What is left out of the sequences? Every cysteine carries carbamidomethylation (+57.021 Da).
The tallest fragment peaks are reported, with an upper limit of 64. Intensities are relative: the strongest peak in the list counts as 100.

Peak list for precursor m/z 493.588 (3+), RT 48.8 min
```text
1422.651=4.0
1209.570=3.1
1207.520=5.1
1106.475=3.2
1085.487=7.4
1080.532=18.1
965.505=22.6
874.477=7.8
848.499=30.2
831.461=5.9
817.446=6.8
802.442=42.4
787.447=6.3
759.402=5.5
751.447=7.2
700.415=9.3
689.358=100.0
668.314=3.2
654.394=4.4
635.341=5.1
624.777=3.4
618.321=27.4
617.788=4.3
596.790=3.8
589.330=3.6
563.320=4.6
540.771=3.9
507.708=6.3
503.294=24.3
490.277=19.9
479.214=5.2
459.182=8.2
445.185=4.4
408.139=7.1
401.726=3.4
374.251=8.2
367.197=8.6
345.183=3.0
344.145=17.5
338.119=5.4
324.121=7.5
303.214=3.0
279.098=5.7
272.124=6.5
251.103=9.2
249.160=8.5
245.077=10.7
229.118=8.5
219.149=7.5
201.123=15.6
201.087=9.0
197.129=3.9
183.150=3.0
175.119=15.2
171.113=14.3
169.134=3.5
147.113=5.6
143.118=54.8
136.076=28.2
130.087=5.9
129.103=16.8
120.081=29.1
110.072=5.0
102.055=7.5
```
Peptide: GIVEDYIADEAKR
Estimated confidence: confident, 99%
Close rivals: none
PTMs: none
Molecular formula: C64H103N17O23
Cleavages seen: 11 of 12
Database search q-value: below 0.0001
Interpreted peaks:
y1 +R 175.119
y2 +K 303.214
y3 +A 374.251
y4 +E 503.294
y5 +D 618.321
y6 +A 689.358
y6²⁺ 345.183
y7 +I 802.442
y7²⁺ 401.726
y8 +Y 965.505
y9 +D 1080.532
y9²⁺ 540.771
y10 +E 1209.570
b2 +GI 171.113
a2 143.118
internal EA 201.087
internal VE 229.118
internal ED 245.077
internal DY-CO 251.103
internal DY 279.098
internal VED 344.145
internal EDY 408.139
imm E 102.055
imm Y 136.076
Likely co-fragmented peptide: ISSPIPAFR [z=2] - b2 201.123, y4 490.277, y6 700.415, y7 787.447, y8 874.477

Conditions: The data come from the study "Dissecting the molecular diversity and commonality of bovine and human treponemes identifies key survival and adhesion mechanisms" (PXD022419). The digesting enzyme was trypsin. Note that the instrument was Q Exactive.